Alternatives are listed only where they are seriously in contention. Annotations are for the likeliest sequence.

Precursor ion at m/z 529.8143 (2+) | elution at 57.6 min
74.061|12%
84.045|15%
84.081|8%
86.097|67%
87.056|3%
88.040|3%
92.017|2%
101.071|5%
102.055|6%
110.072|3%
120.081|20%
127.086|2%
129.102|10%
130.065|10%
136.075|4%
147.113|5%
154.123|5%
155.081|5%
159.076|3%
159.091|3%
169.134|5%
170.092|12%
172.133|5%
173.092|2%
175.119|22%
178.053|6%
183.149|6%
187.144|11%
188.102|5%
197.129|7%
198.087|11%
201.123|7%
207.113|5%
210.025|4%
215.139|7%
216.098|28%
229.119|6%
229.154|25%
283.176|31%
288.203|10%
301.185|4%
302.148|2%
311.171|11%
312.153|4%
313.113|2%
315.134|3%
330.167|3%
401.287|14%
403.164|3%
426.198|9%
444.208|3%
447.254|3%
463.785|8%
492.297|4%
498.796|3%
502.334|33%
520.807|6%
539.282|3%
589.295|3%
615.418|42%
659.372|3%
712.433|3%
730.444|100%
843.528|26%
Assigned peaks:
175.12  y1 +R
288.20  y2 +I
401.29  y3 +L
502.33  y4 +T
615.42  y5 +L
730.44  y6 +D
843.53  y7 +L
216.10  b3 +GGT
444.21  b5 +LD
712.43  y6-H2O
463.79  y8-H2O^2+
492.30  y9-H2O^2+
198.09  b3-H2O
311.17  b4-H2O
426.20  b5-H2O
539.28  b6-H2O
87.06  a2
188.10  a3
520.81  p-H2O^2+
159.08  int(GT)
187.14  int(TL-CO)
197.13  int(TL-H2O)
201.12  int(LD-CO)
215.14  int(TL)
229.12  int(LD)
312.15  int(TLD-H2O)
330.17  int(TLD)
74.06  Imm-T
86.10  Imm-L/I
88.04  Imm-D
Shortlist:
1. GGTLDLTLIR, 99%
Modified residues: none; Monoisotopic mass: 1057.6132 Da; Precursor mass error: +0.8 ppm; Matched intensity: 67%; Cleavages seen: 7 of 9; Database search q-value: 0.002; Protein: Transcription intermediary factor 1-beta (TRIM28, Q13263); Location: 735-744; Species: Homo sapiens; Specificity: one end was not made by the enzyme; Residues the ladder does not order: G1-T3

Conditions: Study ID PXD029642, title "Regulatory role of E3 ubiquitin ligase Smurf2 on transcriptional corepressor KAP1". The analysed material came from Homo sapiens. Conditions of this sample: strain: HEK293T; material: cells; genotype: FLAG-KAP1 overexpression. Cleaved with trypsin. Data were collected with HCD fragmentation on Q Exactive.